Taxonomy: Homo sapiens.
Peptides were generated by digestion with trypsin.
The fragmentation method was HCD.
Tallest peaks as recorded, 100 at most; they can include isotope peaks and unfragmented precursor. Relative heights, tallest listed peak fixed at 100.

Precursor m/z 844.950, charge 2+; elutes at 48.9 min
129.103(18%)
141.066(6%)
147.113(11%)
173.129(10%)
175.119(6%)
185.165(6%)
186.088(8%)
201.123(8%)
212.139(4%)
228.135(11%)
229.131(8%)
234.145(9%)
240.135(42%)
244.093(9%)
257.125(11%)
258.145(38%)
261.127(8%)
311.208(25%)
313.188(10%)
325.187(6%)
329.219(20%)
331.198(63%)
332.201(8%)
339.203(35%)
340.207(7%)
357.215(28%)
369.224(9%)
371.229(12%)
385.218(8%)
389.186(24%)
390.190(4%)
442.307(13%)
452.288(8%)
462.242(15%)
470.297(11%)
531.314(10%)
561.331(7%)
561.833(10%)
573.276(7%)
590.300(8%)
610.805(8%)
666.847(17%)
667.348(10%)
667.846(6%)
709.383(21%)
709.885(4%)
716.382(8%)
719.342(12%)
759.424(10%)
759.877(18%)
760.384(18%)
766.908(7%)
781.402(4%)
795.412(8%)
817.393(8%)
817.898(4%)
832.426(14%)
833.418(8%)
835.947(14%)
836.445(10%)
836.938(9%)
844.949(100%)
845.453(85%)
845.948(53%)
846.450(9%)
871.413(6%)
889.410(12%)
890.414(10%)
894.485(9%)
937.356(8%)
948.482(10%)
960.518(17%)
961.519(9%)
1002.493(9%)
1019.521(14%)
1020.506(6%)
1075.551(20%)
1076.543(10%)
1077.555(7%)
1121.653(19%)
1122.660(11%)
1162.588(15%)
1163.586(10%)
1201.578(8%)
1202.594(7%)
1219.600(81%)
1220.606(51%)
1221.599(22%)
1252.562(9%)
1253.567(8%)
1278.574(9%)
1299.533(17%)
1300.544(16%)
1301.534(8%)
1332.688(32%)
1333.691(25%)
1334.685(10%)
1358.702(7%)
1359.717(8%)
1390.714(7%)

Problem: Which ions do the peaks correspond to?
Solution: 147.113 = y1 | 234.145 = y2 | 331.198 = y3 | 462.242 = y4 | 590.300 = y5 | 719.342 = y6 | 832.426 = y7 | 960.518 = y8 | 1075.551 = y9 | 1162.588 = y10 | 1219.600 = y11 | 1332.688 = y12 | 666.847 = y12++ | 716.382 = y13++ | 766.908 = y14++ | 795.412 = y15++ | 258.145 = b3 | 357.215 = b4 | 470.297 = b5 | 1358.702 = b13 | 313.188 = y3-H2O | 573.276 = y5-NH3 | 1201.578 = y11-H2O | 240.135 = b3-H2O | 339.203 = b4-H2O | 452.288 = b5-H2O | 129.103 = a2 | 329.219 = a4 | 442.307 = a5 | 835.947 = prec-H2O++ | 844.949 = prec++ | 173.129 = int. TV-CO | 201.123 = int. TV | 371.229 = int. KLE | 332.201 = y3 isotope | 340.207 = b4-H2O isotope | 667.348 = y12++ isotope | 667.846 = y12++ 2nd isotope | 836.445 = prec-H2O++ isotope | 845.453 = prec++ isotope | 845.948 = prec++ 2nd isotope | 846.450 = prec++ 3rd isotope | 961.519 = y8 isotope | 1163.586 = y10 isotope | 1220.606 = y11 isotope | 1221.599 = y11 2nd isotope | 1333.691 = y12 isotope | 1334.685 = y12 2nd isotope

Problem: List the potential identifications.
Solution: VGTVIGSN(+0.98)KLEQMPSK - 99%

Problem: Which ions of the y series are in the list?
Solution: y1, y2, y3, y4, y5, y6, y7, y8, y9, y10, y11, y12, y13, y14 and y15.

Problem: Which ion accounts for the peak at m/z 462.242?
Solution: Assignment for m/z 462.242: y4, i.e. the last 4 residues (MPSK), charge 1+.